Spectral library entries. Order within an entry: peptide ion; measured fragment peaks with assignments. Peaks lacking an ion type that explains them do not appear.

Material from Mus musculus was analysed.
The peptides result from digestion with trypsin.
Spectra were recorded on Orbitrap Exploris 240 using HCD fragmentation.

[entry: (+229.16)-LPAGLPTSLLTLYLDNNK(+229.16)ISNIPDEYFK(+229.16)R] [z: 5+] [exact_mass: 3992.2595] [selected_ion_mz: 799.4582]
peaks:
1497.793 <3.8> "y10"
1294.203 <5.6> "y17(2+)"
1212.661 <6.6> "y16(2+)"
1183.631 <15.4> "y7"
1156.126 <4.7> "y15(2+)"
1079.666 <7.4> "b9"
972.206 <10.9> "y20(3+)"
971.547 <7.2> "y5"
966.582 <7.0> "b8"
948.569 <12.5> "b8-H2O"
934.510 <19.8> "y19(3+)"
900.832 <11.2> "y18(3+)"
863.132 <27.0> "y17(3+)"
808.781 <10.7> "y16(3+)"
771.086 <10.3> "y15(3+)"
749.400 <7.6> "y10(2+)"
732.743 <15.3> "y14(3+)"
681.448 <100.0> "b5"
653.454 <14.0> "a5"
592.317 <17.1> "y7(2+)"
568.365 <30.6> "b4"
486.278 <25.8> "y5(2+)"
421.757 <5.4> "y4(2+)"
399.223 <3.4> "internal LPTS"
343.253 <12.9> "b1"
230.169 <13.0> "cleaved tag"
215.139 <9.6> "internal LT"
201.123 <4.8> "internal SL"
199.107 <6.3> "internal PT"
187.144 <7.2> "internal LT-CO"
181.097 <8.6> "internal PT-H2O"
175.119 <6.5> "y1"
173.128 <3.7> "internal SL-CO"
171.113 <6.1> "internal GL"
136.076 <11.4> "imm Y"
120.080 <8.0> "imm F"
Confidence: 99%

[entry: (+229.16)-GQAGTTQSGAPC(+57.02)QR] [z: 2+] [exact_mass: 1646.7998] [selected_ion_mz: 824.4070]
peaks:
1361.618 <21.0> "y13"
1233.563 <47.4> "y12"
1162.526 <49.5> "y11"
1105.500 <17.8> "y10"
1088.552 <100.0> "b10"
1060.561 <39.7> "a10"
1017.511 <56.6> "b9"
1004.458 <23.2> "y9"
960.493 <21.8> "b8"
903.406 <24.0> "y8"
873.465 <31.4> "b7"
815.897 <49.7> "precursor-NH3(2+)"
815.402 <37.8> "precursor-H2O(2+)"
745.405 <30.0> "b6"
644.355 <17.3> "b5"
631.297 <17.9> "y5"
616.361 <19.3> "a5"
560.260 <48.3> "y4"
543.307 <21.3> "b4"
543.234 <89.8> "y4-NH3"
486.287 <46.8> "b3"
458.292 <24.5> "a3"
446.180 <18.8> "y3-NH3"
415.250 <79.7> "b2"
387.255 <42.3> "a2"
289.096 <12.4> "internal C(+57.02)Q"
287.191 <51.2> "b1"
286.150 <18.4> "y2-NH3"
259.196 <12.5> "a1"
258.090 <28.2> "internal PC(+57.02)"
230.170 <74.9> "cleaved tag"
230.096 <15.4> "internal PC(+57.02)-CO"
175.119 <56.9> "y1"
Confidence: 99%

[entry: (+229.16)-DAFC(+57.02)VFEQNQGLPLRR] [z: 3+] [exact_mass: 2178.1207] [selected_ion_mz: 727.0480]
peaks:
1340.717 <14.1> "y11-NH3"
1226.572 <7.9> "b8"
1193.638 <14.3> "y10-NH3"
1098.514 <30.9> "b7"
1064.594 <15.2> "y9-NH3"
969.469 <38.4> "b6"
953.566 <7.4> "y8"
941.476 <8.9> "a6"
936.538 <21.0> "y8-NH3"
917.971 <41.0> "y15(2+)"
882.456 <6.6> "y14(2+)"
822.492 <11.7> "y7-NH3"
822.401 <98.7> "b5"
794.406 <16.9> "a5"
723.333 <86.3> "b4"
721.373 <18.6> "precursor-NH3(3+)"
721.044 <7.5> "precursor-H2O(3+)"
711.462 <13.5> "y6"
695.338 <16.0> "a4"
694.435 <27.3> "y6-NH3"
679.372 <6.7> "y11(2+)"
637.413 <7.3> "y5-NH3"
563.303 <48.9> "b3"
541.356 <17.1> "y4"
541.314 <22.8> "y9(2+)"
535.307 <8.4> "a3"
532.800 <11.6> "y9-NH3(2+)"
524.330 <52.1> "y4-NH3"
420.263 <7.3> "y7(2+)"
416.234 <25.5> "b2"
388.239 <8.1> "a2"
367.245 <6.6> "internal PLR"
356.235 <7.0> "y6(2+)"
345.197 <22.2> "b1"
277.118 <11.2> "internal FE"
271.182 <14.7> "y4(2+)"
262.669 <8.2> "y4-NH3(2+)"
230.170 <33.0> "cleaved tag"
175.119 <65.5> "y1"
133.043 <29.4> "imm C(cam)"
120.081 <100.0> "imm F"
112.087 <16.8> "imm R-NH3"
Confidence: 99%